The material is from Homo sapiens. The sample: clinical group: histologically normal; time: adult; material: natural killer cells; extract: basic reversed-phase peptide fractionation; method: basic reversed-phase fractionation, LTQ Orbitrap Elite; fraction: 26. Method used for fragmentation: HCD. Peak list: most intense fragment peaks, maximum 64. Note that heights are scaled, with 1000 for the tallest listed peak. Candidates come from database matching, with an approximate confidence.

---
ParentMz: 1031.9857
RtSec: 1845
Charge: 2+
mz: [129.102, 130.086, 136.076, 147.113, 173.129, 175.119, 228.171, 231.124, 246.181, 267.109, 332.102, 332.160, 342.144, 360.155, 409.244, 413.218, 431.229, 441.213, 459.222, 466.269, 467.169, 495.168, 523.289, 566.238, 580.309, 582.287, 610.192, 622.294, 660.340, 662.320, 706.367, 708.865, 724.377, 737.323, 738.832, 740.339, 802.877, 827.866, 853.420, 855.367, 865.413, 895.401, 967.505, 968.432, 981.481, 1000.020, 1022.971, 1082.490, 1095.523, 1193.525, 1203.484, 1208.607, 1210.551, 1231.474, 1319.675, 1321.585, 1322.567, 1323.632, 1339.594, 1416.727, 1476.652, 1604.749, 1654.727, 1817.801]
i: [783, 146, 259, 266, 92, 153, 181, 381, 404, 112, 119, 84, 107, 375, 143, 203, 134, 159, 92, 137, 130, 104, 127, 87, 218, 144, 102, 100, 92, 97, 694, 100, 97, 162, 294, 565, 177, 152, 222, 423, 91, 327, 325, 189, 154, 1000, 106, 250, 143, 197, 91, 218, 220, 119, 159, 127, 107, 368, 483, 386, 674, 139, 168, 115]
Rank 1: (pyro)-QFTVKHEQNIDC(cam)GGGYVK, very high
Mods: cyclisation to pyroglutamate on the N-terminus and carbamidomethylation on C12
Elemental formula: C90H135N25O29S
Intensity explained: 69%
Species: Homo sapiens
Measured neutral mass: 2061.957 Da
Residues the ladder does not order: Q1-T3
Explained peaks: 129.10 = y1-H2O, 130.09 = y1-NH3, 136.08 = immonium Y, 147.11 = y1, 228.17 = y2-H2O, 246.18 = y2, 267.11 = int(HE), 332.10 = int(C(cam)GGG), 332.16 = a3, 342.14 = b3-H2O, 360.16 = b3, 409.24 = y3, 431.23 = a4, 441.21 = b4-H2O, 459.22 = b4, 466.27 = y4, 523.29 = y5, 580.31 = y6, 662.32 = b11(2+), 706.37 = b6-H2O, 724.38 = b6, 738.83 = y13(2+), 740.34 = y7, 802.88 = y14(2+), 827.87 = b15(2+), 853.42 = b7, 855.37 = y8, 981.48 = b8, 1022.97 = parent-H2O(2+), 1082.49 = y10, 1095.52 = b9, 1193.53 = y11-NH3, 1208.61 = b10, 1210.55 = y11, 1321.59 = y12-H2O, 1322.57 = y12-NH3, 1323.63 = b11, 1339.59 = y12, 1476.65 = y13, 1604.75 = y14, 1654.73 = b15, 1817.80 = b16